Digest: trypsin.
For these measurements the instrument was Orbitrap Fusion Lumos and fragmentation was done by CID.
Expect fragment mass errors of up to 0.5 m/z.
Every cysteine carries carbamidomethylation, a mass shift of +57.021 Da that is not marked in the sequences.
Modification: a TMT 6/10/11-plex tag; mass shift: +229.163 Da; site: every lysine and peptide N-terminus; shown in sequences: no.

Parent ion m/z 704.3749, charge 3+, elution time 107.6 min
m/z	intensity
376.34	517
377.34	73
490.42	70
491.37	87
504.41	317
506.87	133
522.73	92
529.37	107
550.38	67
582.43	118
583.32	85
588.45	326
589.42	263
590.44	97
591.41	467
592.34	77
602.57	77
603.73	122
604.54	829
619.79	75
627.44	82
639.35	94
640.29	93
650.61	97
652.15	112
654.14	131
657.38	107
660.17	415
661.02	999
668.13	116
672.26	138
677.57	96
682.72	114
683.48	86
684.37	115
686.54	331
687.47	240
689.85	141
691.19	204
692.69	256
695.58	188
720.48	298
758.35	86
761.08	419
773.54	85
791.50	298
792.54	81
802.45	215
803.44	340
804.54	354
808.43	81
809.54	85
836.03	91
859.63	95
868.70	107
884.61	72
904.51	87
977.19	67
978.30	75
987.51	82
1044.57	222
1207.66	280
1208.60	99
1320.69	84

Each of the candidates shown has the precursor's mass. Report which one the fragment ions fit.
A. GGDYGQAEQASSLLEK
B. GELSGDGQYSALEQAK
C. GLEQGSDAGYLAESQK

Candidate C. Matches (b and y ions) = 2 for A, 3 for B and 12 for C.

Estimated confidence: high, 99%
Ions assigned: y(1) = 376.34, y(1) isotope = 377.34, y(2) = 504.41, b(9)²⁺ = 522.73, b(3) = 529.37, y(3) = 591.41, y(3) isotope = 592.34, b(10)²⁺ = 604.54, b(4)-H2O = 639.35, b(4) = 657.38, b(11)²⁺ = 661.02, y(4) = 720.48, b(13)²⁺ = 761.08, y(5)-H2O or a(6) = 773.54, y(5) = 791.50, y(5) isotope = 792.54, b(14)²⁺ = 804.54, b(15)-H2O²⁺ = 859.63, b(15)²⁺ = 868.70, y(6) = 904.51, b(8) = 987.51, b(9) = 1044.57, b(10) = 1207.66, b(10) isotope = 1208.60, b(11) = 1320.69